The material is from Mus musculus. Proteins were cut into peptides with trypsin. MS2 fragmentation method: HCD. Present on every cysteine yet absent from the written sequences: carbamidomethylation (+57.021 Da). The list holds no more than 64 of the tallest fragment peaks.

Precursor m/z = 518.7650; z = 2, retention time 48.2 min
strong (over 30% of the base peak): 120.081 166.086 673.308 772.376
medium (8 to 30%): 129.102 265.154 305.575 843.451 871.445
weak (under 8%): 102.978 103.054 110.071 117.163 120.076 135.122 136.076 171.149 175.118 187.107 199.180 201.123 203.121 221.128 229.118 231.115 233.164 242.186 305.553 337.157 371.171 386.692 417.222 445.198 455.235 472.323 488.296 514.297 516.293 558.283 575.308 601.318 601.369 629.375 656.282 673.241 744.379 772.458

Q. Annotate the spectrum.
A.
166.086 y1 +F
265.154 y2 +V
445.198 b4
558.283 b5 +L
673.308 b6 +D
337.157 b6++
772.376 b7 +V
386.692 b7++
871.445 b8 +V
656.282 b6-NH3
744.379 a7
843.451 a8
201.123 int. LD-CO
229.118 int. LD
120.081 immonium F

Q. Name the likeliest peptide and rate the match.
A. RCGALDVVF
Estimated probability: 0.98
Other possibilities: nothing close

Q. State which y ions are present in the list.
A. y1 and y2.

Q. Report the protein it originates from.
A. Collagen alpha-2(VI) chain (Col6a2, Q02788), residues 625 to 633.